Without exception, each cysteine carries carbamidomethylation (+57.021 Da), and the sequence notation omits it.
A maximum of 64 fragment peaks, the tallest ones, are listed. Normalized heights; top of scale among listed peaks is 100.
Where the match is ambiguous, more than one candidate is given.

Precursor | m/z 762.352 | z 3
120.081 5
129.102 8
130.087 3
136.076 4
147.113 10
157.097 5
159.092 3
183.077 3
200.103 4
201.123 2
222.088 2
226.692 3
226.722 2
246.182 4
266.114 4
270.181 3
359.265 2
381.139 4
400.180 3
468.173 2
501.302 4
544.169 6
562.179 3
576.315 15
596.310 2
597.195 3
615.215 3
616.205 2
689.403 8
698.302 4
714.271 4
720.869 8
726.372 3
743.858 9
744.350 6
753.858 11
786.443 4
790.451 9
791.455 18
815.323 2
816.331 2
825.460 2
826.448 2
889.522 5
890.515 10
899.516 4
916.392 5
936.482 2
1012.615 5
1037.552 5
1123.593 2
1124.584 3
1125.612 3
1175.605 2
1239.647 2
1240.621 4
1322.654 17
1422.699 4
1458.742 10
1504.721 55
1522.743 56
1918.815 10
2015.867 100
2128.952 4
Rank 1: GVIPSSLFLQDDEDDDELAGK, carrying a sodium ion in place of a proton (+21.982 Da) at an undetermined site, 25%
Measured neutral mass: 2284.034 Da
Explained peaks: 147.113: y1 | 816.331: y14++ | 916.392: y16++ | 1918.815: y17 | 2015.867: y18 | 2128.952: y19 | 157.097: b2 | 270.181: b3 | 130.087: y1-NH3 | 129.102: a2 | 120.081: imm(F)

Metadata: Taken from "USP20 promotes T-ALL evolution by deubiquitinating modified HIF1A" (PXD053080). The sample material stems from Homo sapiens. Protease for the digest: trypsin. Analysis was carried out on Orbitrap Exploris 480. Multiply charged fragments may be listed at their singly charged m/z, since the data were charge-deconvoluted.